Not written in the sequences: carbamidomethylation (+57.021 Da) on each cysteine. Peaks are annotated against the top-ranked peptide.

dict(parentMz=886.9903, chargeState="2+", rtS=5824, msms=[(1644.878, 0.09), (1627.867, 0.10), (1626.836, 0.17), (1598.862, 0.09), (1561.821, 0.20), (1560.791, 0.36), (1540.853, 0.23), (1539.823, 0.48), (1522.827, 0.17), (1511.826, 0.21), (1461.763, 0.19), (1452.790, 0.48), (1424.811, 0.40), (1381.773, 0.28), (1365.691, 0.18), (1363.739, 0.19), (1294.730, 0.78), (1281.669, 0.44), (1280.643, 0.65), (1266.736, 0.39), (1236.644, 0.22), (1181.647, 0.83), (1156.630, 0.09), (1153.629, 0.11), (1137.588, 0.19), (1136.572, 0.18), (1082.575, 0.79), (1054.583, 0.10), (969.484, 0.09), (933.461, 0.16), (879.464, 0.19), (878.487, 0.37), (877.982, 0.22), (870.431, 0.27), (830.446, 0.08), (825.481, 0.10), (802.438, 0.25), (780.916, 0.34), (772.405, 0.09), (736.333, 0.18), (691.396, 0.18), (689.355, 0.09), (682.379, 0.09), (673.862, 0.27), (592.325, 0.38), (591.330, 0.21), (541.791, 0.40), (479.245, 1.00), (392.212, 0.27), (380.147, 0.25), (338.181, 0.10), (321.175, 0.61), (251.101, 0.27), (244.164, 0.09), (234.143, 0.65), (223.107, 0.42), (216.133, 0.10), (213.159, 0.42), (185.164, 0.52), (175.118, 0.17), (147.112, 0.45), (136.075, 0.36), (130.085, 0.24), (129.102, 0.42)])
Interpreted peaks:
* 129.102 = y1-H2O
* 130.085 = y1-NH3
* 147.112 = y1
* 185.164 = a2
* 213.159 = b2
* 216.133 = y2-H2O
* 234.143 = y2
* 321.175 = y3
* 392.212 = y4
* 479.245 = y5
* 541.791 = b9++
* 591.330 = b10++
* 592.325 = y6
* 673.862 = y12++
* 682.379 = b12-H2O++
* 691.396 = y7
* 772.405 = y14-NH3++
* 780.916 = y14++
* 802.438 = y8-H2O
* 825.481 = b7
* 830.446 = y15++
* 877.982 = precursor-H2O++
* 878.487 = precursor-NH3++
* 1054.583 = a9
* 1082.575 = b9
* 1181.647 = b10
* 1266.736 = a11
* 1294.730 = b11
* 1363.739 = b12-H2O
* 1381.773 = b12
* 1424.811 = a13
* 1452.790 = b13
* 1461.763 = y13
* 1511.826 = a14
* 1522.827 = b14-NH3
* 1539.823 = b14
Top hit: IVVDELRQEVISASSK
Conf.: very high
Modified residues: none | Formula: C76H133N21O27 | Intensity explained: 69% | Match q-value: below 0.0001 | Measured neutral mass: 1771.966 Da

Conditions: Taxon: Mytilus edulis. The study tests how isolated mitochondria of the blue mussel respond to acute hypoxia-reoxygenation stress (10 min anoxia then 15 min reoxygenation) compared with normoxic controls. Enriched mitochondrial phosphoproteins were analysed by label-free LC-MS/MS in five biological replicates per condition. Sample conditions: material: digestive gland mitochondria; extract: phosphoprotein enrichment; treatment: hypoxia-reoxygenation (10 min anoxia, 15 min reoxygenation). Cleavage enzyme: trypsin. Spectra from Q Exactive.